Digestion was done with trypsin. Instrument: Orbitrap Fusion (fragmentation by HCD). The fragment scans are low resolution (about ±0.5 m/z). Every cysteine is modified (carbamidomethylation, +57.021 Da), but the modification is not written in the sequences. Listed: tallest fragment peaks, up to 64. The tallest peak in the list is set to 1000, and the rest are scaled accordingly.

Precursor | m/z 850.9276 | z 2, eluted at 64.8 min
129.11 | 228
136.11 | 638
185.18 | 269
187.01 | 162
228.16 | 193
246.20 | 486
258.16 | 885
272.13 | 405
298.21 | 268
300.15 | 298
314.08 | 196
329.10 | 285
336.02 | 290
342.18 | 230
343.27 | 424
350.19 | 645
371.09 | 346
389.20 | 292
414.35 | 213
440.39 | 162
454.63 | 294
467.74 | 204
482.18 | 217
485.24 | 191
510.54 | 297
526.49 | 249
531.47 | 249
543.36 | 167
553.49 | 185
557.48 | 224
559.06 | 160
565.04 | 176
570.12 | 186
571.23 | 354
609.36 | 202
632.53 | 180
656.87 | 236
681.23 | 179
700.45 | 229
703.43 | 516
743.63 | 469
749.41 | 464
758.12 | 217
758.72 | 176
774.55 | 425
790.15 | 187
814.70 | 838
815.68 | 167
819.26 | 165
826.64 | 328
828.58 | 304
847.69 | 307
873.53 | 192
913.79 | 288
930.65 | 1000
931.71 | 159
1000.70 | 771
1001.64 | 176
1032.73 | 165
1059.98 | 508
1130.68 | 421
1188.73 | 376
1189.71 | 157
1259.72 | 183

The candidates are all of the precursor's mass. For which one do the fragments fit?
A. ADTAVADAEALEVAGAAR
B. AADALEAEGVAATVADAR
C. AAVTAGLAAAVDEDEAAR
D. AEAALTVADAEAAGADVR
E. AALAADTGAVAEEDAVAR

Result: B, AADALEAEGVAATVADAR. A count of matched b and y ions gives 4 for A, 15 for B, 5 for C, 6 for D and 4 for E.

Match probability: 99%
Peak annotations: y2-H2O 228.16, y2 246.20, b3 258.16, b4 329.10, a5 or y4-H2O 414.35, y5 531.47, a6 543.36, b6-H2O 553.49, b6 571.23, y6 632.53, y7 703.43, y8 774.55, b9 828.58, y9 873.53, y10 930.65, y10 M+1 931.71, y11 1059.98, y12 1130.68, y13 1259.72